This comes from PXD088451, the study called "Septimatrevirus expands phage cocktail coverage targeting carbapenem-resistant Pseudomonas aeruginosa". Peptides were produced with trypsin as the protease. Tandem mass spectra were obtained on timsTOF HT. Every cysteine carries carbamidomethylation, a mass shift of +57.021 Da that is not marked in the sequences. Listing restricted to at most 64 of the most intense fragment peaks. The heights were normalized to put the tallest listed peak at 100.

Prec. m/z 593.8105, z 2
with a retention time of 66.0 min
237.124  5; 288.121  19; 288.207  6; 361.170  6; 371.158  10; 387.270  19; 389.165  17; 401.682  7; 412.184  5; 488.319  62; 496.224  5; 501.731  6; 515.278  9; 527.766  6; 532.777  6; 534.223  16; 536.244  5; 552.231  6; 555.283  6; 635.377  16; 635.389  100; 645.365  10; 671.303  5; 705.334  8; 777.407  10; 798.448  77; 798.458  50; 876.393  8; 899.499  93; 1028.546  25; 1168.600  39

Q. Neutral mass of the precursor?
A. It comes to 1185.606 Da, via (m/z − 1.00728) × 2.

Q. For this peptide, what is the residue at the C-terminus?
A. Arginine, written R.

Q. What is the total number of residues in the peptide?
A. Length: 10 residues.

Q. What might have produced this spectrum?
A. SAETYFTVLR
Conf.: 0.99

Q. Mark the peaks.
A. {"y2": 288.207, "y3": 387.270, "y4": 488.319, "y5": 635.389, "y6": 798.448, "y7": 899.499, "y8": 1028.546, "b3": 288.121, "b4": 389.165, "b5": 552.231, "b4-H2O": 371.158, "b5-H2O": 534.223, "a4": 361.170, "internal TYF": 412.184}

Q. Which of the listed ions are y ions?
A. y2, y3, y4, y5, y6, y7 and y8.

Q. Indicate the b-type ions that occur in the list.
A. b3, b4 and b5.